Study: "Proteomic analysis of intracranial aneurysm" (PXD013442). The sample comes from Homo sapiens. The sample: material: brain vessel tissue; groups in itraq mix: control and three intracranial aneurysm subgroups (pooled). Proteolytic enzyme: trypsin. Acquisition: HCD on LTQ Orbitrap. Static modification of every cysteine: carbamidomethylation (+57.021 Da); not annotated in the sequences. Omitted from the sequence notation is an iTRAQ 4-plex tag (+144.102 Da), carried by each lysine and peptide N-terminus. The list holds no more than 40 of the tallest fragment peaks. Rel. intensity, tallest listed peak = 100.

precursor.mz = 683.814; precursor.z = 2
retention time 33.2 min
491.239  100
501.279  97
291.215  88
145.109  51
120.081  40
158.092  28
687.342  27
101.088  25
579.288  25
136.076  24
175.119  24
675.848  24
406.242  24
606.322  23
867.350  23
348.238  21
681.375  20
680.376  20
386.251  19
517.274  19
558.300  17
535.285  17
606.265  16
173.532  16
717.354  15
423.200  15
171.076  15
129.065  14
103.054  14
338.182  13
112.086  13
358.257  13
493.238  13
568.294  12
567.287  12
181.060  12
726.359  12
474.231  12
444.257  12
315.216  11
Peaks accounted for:
- y1 +R, 175.119
- y4 +VCG, 491.239
- y5 +D, 606.265
- b2 +LG, 315.216
- b3 +A, 386.251
- b4 +D, 501.279
- y1-NH3, 158.092
- a3, 358.257
- R-NH3 immonium, 112.086
- intact tag, 145.109
Interpretation: LGADMEDVCGR
Estimated probability: 0.99
Modifications: only the fixed ones; Share of listed intensity explained: 37%; Bond coverage: 6 of 10